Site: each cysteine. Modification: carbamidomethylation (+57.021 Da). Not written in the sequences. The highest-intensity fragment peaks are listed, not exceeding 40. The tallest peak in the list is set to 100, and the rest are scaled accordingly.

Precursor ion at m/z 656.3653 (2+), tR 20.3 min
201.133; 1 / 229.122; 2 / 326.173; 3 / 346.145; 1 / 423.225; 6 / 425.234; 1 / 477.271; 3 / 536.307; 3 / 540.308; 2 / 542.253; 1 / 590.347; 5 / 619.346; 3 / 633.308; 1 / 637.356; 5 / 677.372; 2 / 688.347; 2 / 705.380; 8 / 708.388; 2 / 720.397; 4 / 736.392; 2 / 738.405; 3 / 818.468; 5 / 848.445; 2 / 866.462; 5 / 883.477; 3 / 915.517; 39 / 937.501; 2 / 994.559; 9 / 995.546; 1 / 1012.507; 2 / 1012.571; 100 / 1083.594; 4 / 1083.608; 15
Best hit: EVAPPIDLTTQK
Est. probability: 99%
Modified residues: none; Elemental formula: C58H98N14O20; Calculated monoisotopic mass: 1310.7082 Da; Backbone bonds with an ion: 7 of 11; Neutral mass: 1310.716 Da; Order not fixed by the main ion series: E1-V2, T9-K12
Interpreted peaks: y4 477.271; y5 590.347; y6 705.380; y7 818.468; y8 915.517; y9 1012.571; y10 1083.608; b2 229.122; y6-NH3 688.347; y9-H2O 994.559; y9-NH3 995.546; internal PID 326.173; internal PPID 423.225; internal PPIDL 536.307; internal PIDLT 540.308; internal PPIDLT 637.356

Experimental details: The proteins underwent trypsin digestion. Data were collected on timsTOF Pro.